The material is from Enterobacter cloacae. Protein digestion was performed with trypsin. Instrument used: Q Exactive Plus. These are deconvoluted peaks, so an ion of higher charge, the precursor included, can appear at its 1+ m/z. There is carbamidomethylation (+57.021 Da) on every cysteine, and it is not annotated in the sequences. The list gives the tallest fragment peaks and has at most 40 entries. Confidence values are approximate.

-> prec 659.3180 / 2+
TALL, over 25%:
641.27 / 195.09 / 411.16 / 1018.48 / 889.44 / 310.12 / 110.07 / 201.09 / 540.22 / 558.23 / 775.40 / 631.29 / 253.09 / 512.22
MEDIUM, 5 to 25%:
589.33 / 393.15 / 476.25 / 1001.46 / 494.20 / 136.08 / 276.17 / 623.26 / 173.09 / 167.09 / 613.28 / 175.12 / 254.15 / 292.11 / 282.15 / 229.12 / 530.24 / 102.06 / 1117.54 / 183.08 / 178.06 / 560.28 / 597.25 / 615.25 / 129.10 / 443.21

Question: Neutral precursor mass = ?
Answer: 1316.621 Da [(m/z − 1.00728) × 2].

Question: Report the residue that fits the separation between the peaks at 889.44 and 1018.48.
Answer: Between the peaks lies a gap of 129.04, matching glutamate (E), for which the residue mass is 129.04.

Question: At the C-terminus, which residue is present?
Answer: R, arginine.

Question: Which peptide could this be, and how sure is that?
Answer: EAVENGEIAETR
Confidence in the match: 99%
Alternative assignments: none found

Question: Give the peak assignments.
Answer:
ion	m/z
a1+	102.06
a2+	173.09
y1+	175.12
b2-H2O+	183.08
b2+	201.09
y2+	276.17
b3-H2O+	282.15
y4+	476.25
y5+	589.33
y7+	775.40
y8+	889.44
y9-NH3+	1001.46
y9+	1018.48